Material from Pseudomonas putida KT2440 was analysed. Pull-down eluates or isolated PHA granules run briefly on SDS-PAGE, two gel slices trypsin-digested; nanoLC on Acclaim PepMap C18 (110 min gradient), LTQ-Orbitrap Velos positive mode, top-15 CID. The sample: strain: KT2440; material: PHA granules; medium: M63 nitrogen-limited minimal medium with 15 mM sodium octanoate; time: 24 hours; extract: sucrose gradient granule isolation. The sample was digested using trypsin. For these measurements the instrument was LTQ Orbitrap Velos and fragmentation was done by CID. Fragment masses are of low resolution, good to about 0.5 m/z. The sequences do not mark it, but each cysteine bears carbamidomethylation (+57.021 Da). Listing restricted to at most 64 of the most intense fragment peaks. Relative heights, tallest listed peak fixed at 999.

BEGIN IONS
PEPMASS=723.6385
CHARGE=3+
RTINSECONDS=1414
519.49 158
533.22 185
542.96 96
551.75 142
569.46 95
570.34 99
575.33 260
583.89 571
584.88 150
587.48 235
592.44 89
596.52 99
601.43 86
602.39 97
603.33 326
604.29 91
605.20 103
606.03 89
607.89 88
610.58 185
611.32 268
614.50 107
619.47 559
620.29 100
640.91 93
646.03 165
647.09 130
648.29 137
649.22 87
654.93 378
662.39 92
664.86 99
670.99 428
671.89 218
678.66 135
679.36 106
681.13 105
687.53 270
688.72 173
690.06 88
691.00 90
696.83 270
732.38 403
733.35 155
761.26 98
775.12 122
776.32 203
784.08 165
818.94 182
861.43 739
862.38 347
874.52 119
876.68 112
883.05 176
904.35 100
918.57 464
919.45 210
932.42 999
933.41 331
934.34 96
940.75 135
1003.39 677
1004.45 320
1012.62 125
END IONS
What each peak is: 603.33 y6 | 732.38 y7 +E | 861.43 y8 +E | 932.42 y9 +A | 1003.39 y10 +A | 818.94 y15++ | 883.05 y16++ +Q | 918.57 y17++ +A | 533.22 b5 | 648.29 b6 +D | 776.32 b7 +K | 583.89 b10++ +M(ox)NE | 619.47 b11++ +A | 654.93 b12++ +A | 784.08 b14++ +EE | 604.29 y6 isotope | 733.35 y7 isotope | 862.38 y8 isotope | 933.41 y9 isotope | 1004.45 y10 isotope
Rank 1: M(ox)GEAQDKM(ox)NEAAEENAEAAK
Chance of being right: 99%
Modified residues: oxidation on M1 and oxidation on M8
Formula: C84H137N25O38S2
Monoisotopic mass: 2167.8998 Da
Precursor error: -2.8 ppm
Share of listed intensity explained: 54%
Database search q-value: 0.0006
Measured neutral mass: 2167.894 Da